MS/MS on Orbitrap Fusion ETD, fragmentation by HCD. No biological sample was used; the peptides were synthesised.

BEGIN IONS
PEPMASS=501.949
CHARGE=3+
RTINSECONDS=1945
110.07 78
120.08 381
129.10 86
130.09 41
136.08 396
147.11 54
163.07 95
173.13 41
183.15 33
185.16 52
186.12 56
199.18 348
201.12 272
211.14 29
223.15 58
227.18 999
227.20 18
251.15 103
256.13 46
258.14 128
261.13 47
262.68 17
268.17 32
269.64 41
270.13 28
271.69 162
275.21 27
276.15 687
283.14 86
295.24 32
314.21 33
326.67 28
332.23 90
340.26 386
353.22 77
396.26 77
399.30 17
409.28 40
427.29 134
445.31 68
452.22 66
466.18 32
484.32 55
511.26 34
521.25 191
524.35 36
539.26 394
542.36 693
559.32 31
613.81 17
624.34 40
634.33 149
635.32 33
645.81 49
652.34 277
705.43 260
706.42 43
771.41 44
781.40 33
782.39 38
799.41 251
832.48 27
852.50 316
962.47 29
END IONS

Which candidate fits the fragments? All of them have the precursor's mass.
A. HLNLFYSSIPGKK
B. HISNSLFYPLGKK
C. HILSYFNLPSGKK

(B)

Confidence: 0.99
Assigned peaks: 147.11 y1 +K | 275.21 y2 +K | 332.23 y3 +G | 445.31 y4 +L | 542.36 y5 +P | 271.69 y5(2+) | 705.43 y6 +Y | 353.22 y6(2+) | 852.50 y7 +F | 251.15 b2 +HI | 452.22 b4 +SN | 539.26 b5 +S | 270.13 b5(2+) | 652.34 b6 +L | 326.67 b6(2+) | 799.41 b7 +F | 962.47 b8 +Y | 129.10 y1-18 | 130.09 y1-17 | 521.25 b5-18 | 261.13 b5-18(2+) | 634.33 b6-18 | 635.32 b6-17 | 781.40 b7-18 | 782.39 b7-17 | 511.26 a5 | 624.34 a6 | 771.41 a7 | 173.13 int IS-28 | 183.15 int PL-28 | 186.12 int GK | 201.12 int IS | 211.14 int PL | 268.17 int PLG | 396.26 int PLGK | 110.07 immonium H | 120.08 immonium F | 136.08 immonium Y | 706.42 y6 13C